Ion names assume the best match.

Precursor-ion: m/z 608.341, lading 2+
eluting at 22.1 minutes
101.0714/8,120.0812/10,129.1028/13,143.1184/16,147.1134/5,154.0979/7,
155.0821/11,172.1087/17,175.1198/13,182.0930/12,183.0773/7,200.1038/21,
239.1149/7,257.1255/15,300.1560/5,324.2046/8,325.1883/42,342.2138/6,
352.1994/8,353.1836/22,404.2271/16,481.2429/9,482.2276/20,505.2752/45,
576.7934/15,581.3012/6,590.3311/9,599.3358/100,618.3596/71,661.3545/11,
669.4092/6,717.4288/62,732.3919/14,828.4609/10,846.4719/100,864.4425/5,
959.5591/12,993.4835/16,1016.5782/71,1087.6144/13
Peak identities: 101.07 [a1], 172.11 [a2], 175.12 [y1], 182.09 [b2-H2O], 183.08 [b2-NH3], 200.10 [b2], 239.11 [b3-H2O], 257.13 [b3], 300.16 [internal GIE], 352.20 [b4-H2O], 353.18 [b4-NH3], 404.23 [y4], 481.24 [b5-H2O], 482.23 [b5-NH3], 505.28 [y5], 581.30 [b6-NH3], 599.34 [parent-H2O^2+], 618.36 [y6], 717.43 [y7], 828.46 [y8-H2O], 846.47 [y8], 959.56 [y9], 1016.58 [y10], 1087.61 [y11]
Best match: QAGIEVITGTAR
Conf.: 99%
Formula: C51H90N16O18 | Monoisotopic mass: 1214.6619 Da | From protein: 2-oxoglutarate dehydrogenase, E3 component, lipoamide dehydrogenase (lpdA, Q72C61) | Organism: Nitratidesulfovibrio vulgaris | Observed mass: 1214.667 Da | Order not shown by the fragments: G9-A11
Probable co-eluting peptide: YRPQTFAEVAGQETVK/3 at m/z 608.65, with 147.11 [y1], 661.35 [y6], 732.39 [y7], 864.44 [b7], 993.48 [b8]

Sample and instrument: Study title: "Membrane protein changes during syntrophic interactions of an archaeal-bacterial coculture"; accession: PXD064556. Organisms in this study: Nitratidesulfovibrio vulgaris str. Hildenborough and Methanococcus maripaludis S2. The sample: material: whole cells; medium: CCMA medium, anaerobic, 37 °C; time: stationary phase. Enzyme: trypsin. Data were collected with HCD fragmentation on Orbitrap Exploris 480.